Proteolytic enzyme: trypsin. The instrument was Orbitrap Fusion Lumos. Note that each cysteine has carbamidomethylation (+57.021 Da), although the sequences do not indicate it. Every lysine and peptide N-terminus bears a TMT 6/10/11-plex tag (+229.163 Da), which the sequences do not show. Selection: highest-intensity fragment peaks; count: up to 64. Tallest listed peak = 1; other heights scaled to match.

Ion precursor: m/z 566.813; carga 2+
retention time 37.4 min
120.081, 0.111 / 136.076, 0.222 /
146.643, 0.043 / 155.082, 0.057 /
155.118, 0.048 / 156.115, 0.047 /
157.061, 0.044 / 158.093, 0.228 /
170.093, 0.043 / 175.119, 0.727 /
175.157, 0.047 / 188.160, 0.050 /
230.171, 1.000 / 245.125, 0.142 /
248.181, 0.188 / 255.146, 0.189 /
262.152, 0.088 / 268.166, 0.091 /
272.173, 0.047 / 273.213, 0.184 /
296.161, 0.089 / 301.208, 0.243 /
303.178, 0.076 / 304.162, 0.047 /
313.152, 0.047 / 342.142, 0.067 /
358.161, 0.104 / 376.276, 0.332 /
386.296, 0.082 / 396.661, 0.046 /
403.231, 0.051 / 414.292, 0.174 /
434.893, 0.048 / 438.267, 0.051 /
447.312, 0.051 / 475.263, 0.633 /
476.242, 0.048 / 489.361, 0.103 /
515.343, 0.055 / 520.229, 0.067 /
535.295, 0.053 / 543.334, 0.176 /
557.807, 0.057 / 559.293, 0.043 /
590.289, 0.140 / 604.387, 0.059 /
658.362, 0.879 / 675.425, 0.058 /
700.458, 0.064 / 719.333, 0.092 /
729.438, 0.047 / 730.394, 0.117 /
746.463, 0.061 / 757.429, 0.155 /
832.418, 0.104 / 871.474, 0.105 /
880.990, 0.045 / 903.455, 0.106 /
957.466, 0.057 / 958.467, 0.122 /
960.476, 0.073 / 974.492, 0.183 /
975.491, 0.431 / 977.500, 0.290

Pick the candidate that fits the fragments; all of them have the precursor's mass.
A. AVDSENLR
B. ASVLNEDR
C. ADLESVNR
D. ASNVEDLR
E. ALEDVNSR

E, sequence ALEDVNSR.

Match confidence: 0.99
Marked peaks: 158.09 [y1-NH3+]; 175.12 [y1+]; 230.17 [intact tag]; 245.13 [y2-NH3+]; 262.15 [y2+]; 273.21 [a1+]; 301.21 [b1+]; 358.16 [internal LED]; 386.30 [a2+]; 414.29 [b2+]; 475.26 [y4+]; 515.34 [a3+]; 543.33 [b3+]; 557.81 [parent-H2O++]; 590.29 [y5+]; 658.36 [b4+]; 719.33 [y6+]; 729.44 [a5+]; 757.43 [b5+]; 832.42 [y7+]; 871.47 [b6+]